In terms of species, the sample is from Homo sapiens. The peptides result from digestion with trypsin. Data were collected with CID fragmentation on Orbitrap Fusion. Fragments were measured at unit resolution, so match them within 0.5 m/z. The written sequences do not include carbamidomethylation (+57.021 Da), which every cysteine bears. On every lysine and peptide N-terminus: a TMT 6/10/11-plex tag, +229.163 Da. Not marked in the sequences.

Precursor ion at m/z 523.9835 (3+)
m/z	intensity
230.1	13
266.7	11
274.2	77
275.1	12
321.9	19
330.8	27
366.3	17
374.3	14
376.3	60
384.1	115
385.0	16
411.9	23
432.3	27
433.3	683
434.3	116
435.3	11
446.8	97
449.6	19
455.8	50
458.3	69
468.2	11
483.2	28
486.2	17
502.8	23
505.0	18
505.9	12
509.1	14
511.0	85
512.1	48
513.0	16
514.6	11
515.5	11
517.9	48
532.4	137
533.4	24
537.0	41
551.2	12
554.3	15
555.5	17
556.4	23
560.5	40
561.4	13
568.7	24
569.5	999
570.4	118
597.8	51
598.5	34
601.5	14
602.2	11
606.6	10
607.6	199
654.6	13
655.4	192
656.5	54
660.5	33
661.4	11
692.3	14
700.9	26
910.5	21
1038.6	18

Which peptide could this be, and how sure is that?
VGPATPSAQVGK
Confidence: very strong

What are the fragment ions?
330.8 -> y4++, 376.3 -> y1+, 433.3 -> y2+, 434.3 -> y2+ iso1, 446.8 -> b8-H2O++, 455.8 -> b8++, 458.3 -> y7++, 483.2 -> b3+, 511.0 -> b9-H2O++, 517.9 -> precursor-H2O+++, 532.4 -> y3+, 533.4 -> y3+ iso1, 560.5 -> b10-H2O++, 569.5 -> b10++, 597.8 -> b11++, 655.4 -> b5+, 656.5 -> b5+ iso1, 660.5 -> y4+, 661.4 -> y4+ iso1, 910.5 -> b8+, 1038.6 -> b9+

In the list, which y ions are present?
y1, y2, y3, y4 and y7.

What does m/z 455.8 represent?
The identity of the m/z 455.8 peak is b8++: the first 8 residues (VGPATPSA), charge 2+.

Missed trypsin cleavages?
It has none.